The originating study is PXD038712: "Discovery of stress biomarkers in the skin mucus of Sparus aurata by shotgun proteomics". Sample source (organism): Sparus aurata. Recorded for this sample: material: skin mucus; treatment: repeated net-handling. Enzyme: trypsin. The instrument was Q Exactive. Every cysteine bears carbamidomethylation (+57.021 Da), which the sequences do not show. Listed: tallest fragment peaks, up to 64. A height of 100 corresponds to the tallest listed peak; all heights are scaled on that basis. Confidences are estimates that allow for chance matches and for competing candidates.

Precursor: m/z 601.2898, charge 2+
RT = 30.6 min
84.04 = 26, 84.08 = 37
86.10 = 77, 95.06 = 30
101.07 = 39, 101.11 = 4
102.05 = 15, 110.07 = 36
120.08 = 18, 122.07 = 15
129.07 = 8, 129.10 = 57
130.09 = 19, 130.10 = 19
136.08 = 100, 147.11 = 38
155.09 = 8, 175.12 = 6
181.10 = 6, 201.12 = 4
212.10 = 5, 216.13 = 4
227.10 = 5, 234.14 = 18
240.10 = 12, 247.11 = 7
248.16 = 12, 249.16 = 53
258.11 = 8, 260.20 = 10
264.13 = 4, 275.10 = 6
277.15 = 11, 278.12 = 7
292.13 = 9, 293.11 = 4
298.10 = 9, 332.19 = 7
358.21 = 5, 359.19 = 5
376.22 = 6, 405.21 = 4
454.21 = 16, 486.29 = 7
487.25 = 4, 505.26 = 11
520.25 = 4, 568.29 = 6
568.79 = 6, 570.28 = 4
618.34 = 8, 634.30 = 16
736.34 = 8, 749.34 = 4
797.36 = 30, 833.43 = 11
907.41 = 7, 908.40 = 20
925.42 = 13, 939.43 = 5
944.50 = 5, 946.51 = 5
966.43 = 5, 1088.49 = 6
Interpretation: LYQYEEQTK
Confidence in the match: 0.99
Theoretical neutral mass: 1200.5663 Da
Precursor mass error: -1.0 ppm
Matched intensity: 69%
Backbone bonds with an ion: 8 of 8
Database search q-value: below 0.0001
From protein: Ezrin b (EZR, A0A671VIE1)
Protein positions: 424-432
Protein's organism: Sparus aurata
Measured neutral mass: 1200.565 Da
Residues the ladder does not order: none
Labelled peaks:
| m/z | ion |
|---|---|
| 147.11 | y1 |
| 248.16 | y2 |
| 376.22 | y3 |
| 505.26 | y4 |
| 634.30 | y5 |
| 797.36 | y6 |
| 925.42 | y7 |
| 1088.49 | y8 |
| 277.15 | b2 |
| 405.21 | b3 |
| 129.10 | y1-H2O |
| 130.09 | y1-NH3 |
| 358.21 | y3-H2O |
| 359.19 | y3-NH3 |
| 487.25 | y4-H2O |
| 907.41 | y7-H2O |
| 908.40 | y7-NH3 |
| 454.21 | y7-H2O 2+ |
| 249.16 | a2 |
| 240.10 | internal EQ-H2O |
| 258.11 | internal EQ |
| 264.13 | internal YQ-CO |
| 275.10 | internal YE-H2O |
| 292.13 | internal YQ |
| 293.11 | internal YE |
| 84.04 | E-H2O immonium |
| 84.08 | K-NH3 immonium |
| 86.10 | L/I immonium |
| 101.07 | Q immonium |
| 101.11 | K immonium |
| 102.05 | E immonium |
| 136.08 | Y immonium |